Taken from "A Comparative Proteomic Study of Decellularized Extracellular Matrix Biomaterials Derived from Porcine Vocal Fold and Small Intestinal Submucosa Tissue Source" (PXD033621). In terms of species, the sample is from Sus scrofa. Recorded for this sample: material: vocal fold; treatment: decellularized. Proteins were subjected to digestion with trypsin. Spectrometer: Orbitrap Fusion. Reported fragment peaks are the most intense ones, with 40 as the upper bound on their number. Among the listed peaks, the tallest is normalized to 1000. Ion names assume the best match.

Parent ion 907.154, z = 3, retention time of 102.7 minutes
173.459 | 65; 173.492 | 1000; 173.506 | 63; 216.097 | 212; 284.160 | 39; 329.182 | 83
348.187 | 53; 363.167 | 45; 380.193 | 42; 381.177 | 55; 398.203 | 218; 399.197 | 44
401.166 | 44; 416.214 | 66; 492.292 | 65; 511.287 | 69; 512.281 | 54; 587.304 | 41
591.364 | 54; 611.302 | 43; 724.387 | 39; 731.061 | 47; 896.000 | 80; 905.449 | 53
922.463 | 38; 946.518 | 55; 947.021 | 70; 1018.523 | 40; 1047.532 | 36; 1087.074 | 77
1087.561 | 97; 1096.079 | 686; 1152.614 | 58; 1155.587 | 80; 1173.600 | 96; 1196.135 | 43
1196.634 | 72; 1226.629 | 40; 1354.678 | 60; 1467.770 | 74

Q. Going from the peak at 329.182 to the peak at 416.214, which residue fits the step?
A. Measured gap 87.032 versus residue mass 87.032: a match to serine (S).

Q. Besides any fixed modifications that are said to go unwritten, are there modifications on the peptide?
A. None to report.

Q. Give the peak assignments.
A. {"y20^2+": 1096.079, "b4-18": 398.203, "b2": 216.097, "y20-17^2+": 1087.561, "b3": 329.182, "y16^2+": 896.000, "y10": 1155.587, "y20-18^2+": 1087.074, "y13": 1467.770, "y22^2+ isotope": 1196.634, "y17^2+ isotope": 947.021, "b5-18": 511.287, "b4": 416.214, "y12": 1354.678, "y21^2+": 1152.614, "y17^2+": 946.518, "y3": 348.187, "y8": 905.449, "internal PSDT": 401.166, "y22^2+": 1196.135, "internal PSDTPL": 611.302, "y9": 1018.523, "y11": 1226.629}

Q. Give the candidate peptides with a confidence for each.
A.
  TNISLPSDTPLILQAHINAMQISNK (0.99)

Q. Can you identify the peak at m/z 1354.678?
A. m/z: 1354.678 | Ion: y12 | Description: the last 12 residues (QAHINAMQISNK), charge 1+

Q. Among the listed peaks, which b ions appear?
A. b2, b3 and b4.

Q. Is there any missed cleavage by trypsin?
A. None.

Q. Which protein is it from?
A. Nebulin isoform 3 (A0A481BBQ7), residues 3432 to 3456 (other genes whose proteins hold it: 24).